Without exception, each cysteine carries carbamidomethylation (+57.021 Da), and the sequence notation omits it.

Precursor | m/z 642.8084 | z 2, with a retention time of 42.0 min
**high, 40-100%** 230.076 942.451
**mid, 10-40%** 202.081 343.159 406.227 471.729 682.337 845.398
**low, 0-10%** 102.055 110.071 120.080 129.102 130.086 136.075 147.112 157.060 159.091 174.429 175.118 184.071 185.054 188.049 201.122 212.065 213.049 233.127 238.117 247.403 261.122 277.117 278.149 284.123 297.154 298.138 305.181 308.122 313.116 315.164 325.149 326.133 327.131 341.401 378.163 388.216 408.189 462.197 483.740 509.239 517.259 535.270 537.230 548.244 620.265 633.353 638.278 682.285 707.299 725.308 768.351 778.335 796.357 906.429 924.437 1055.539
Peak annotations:
147.112: y1
305.181: y3
406.227: y4
535.270: y5
682.337: y6
845.398: y7
942.451: y8
471.729: y8++
1055.539: y9
230.076: b2
343.159: b3
129.102: y1-H2O
130.086: y1-NH3
201.122: y2-NH3
388.216: y4-H2O
517.259: y5-H2O
924.437: y8-H2O
212.065: b2-H2O
213.049: b2-NH3
325.149: b3-H2O
326.133: b3-NH3
202.081: a2
315.164: a3
233.127: int PY-CO
261.122: int PY
277.117: int FE
378.163: int FET
408.189: int PYF
537.230: int PYFE
638.278: int PYFET
725.308: int PYFETS
102.055: Imm-E
120.080: Imm-F
136.075: Imm-Y
Likeliest peptide: NDIPYFETSAK - 99%
Mods: none | Formula: C58H85N13O20 | Calculated mass: 1283.6034 Da | Precursor mass error: -0.9 ppm | Explained intensity: 85% | Bonds covered: 8 of 10 | From protein: Ras-related protein Rab-7a (LOC116301417, A0A6P8IIF8) | Location: 147-157 | Observed mass: 1283.602 Da

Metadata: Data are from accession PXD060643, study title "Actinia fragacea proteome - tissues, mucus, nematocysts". The analysed material came from Actinia fragacea. SDT lysis with sonication (tissues homogenised), FASP with trypsin digestion, C18 desalting; nano-LC-MS/MS on PepMap C18 column, Q Exactive HF, positive mode, data-dependent top-15 acquisition. The sample: extract: SDT buffer protein extract, trypsin digest. Proteins were proteolysed with trypsin. Tandem mass spectra were obtained on Q Exactive HF.